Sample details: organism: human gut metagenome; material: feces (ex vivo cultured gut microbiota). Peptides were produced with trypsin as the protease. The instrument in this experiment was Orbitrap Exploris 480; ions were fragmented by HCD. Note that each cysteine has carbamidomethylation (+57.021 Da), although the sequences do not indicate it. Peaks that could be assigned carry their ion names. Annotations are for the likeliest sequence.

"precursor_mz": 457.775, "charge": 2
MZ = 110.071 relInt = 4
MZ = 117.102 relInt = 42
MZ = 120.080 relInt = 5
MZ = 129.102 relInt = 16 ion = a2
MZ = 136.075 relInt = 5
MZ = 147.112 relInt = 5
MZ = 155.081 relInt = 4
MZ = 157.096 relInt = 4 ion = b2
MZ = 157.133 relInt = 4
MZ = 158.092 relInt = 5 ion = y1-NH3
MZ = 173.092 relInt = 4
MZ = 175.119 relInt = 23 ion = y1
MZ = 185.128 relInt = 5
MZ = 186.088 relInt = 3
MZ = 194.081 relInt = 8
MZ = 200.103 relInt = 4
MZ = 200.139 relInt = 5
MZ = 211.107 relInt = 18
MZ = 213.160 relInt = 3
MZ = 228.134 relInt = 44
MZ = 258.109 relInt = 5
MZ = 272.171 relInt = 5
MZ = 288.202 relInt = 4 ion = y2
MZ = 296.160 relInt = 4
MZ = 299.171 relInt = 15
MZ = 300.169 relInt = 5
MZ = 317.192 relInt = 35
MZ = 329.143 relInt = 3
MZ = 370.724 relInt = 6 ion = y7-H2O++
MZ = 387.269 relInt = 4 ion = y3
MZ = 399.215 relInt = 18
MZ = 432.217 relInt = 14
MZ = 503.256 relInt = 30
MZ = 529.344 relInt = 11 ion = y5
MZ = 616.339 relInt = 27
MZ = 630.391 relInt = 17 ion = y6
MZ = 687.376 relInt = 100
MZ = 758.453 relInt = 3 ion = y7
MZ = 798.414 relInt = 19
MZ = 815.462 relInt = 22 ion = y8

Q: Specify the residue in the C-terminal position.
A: Arginine [R].

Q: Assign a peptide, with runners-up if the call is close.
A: VGQTAAVIR
Assignment confidence: near certain, 99%

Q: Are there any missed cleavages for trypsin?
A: None were missed.

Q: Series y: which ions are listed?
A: y1, y2, y3, y5, y6, y7 and y8.

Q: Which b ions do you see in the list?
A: b2.